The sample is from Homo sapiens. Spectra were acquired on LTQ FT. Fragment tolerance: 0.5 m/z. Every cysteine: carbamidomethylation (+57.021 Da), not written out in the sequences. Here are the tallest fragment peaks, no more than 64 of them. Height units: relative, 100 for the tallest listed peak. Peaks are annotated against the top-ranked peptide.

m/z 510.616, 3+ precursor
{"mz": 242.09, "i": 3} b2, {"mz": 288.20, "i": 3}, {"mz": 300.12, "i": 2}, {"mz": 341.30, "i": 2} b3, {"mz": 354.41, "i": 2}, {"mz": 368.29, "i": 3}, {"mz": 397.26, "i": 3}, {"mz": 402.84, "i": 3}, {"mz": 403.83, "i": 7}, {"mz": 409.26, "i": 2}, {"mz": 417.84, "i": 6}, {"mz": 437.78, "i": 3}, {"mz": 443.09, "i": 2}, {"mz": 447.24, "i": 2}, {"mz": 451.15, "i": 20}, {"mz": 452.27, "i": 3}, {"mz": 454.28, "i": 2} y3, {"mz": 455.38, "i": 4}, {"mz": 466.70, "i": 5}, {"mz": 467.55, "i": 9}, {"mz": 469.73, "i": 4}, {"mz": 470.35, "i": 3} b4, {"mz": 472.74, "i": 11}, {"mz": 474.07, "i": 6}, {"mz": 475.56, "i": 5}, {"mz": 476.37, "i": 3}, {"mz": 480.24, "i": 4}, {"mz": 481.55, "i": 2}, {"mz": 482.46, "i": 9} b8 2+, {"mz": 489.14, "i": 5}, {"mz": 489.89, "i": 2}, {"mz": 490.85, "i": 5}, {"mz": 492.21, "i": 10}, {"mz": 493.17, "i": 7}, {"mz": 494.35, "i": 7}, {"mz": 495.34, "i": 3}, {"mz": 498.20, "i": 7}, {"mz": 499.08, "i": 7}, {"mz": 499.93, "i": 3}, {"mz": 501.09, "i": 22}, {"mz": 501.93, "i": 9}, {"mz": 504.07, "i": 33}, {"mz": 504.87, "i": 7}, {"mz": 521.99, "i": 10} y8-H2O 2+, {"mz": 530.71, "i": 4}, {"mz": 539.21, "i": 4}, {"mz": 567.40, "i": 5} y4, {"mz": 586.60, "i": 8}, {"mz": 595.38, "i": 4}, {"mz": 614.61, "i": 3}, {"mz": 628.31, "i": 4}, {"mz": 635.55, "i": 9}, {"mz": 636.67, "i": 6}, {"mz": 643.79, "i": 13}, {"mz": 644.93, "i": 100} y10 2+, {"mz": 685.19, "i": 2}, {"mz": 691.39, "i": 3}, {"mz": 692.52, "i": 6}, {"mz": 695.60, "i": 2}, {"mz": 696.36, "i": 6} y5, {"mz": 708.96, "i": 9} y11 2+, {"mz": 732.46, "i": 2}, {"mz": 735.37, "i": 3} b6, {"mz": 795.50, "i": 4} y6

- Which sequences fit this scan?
  LKVEQHVELYQK[Oxidation] [0.99]

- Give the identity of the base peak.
  m/z 644.93 = y10 2+; the last 10 residues (VEQHVELYQK), charge 2+.

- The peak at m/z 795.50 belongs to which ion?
  The peak at m/z 795.50 is assigned to y6, which represents the last 6 residues (VELYQK), charge 1+.